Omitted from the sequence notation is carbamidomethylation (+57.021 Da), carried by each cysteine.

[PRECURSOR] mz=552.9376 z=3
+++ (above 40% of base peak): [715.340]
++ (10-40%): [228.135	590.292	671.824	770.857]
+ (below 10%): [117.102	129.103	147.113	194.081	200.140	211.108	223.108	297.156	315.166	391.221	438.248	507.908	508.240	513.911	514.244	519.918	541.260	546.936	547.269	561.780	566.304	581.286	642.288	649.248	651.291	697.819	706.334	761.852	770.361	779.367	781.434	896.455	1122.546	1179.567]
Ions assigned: 129.103 = y(1)-18; 147.113 = y(1); 200.140 = a(2); 211.108 = b(2)-17; 228.135 = b(2); 297.156 = b(3)-18; 315.166 = b(3); 391.221 = y(7)^2+; 438.248 = y(4); 519.918 = y(14)^3+; 546.936 = p-18^3+; 547.269 = p-17^3+; 561.780 = y(10)^2+; 566.304 = y(5); 581.286 = y(11)-18^2+; 590.292 = y(11)^2+; 671.824 = y(12)^2+; 706.334 = y(13)-18^2+; 715.340 = y(13)^2+; 770.361 = y(14)-18^2+; 770.857 = y(14)-17^2+; 779.367 = y(14)^2+; 781.434 = y(7); 896.455 = y(8); 1122.546 = y(10); 1179.567 = y(11)
Top candidate: VQSYGPEDSKQGPHK (confident, 99%)
Mods: none | Chemical formula: C71H109N21O25 | Calculated mass: 1655.7903 Da | Precursor error: +0.4 ppm | Intensity explained: 85% | Neutral mass: 1655.791 Da | Stretches of unproven order: P6-E7, S9-K10, G12-H14

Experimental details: Experimental condition: run type: standard. For these spectra the fragmentation method was HCD. The peptides are synthetic standards.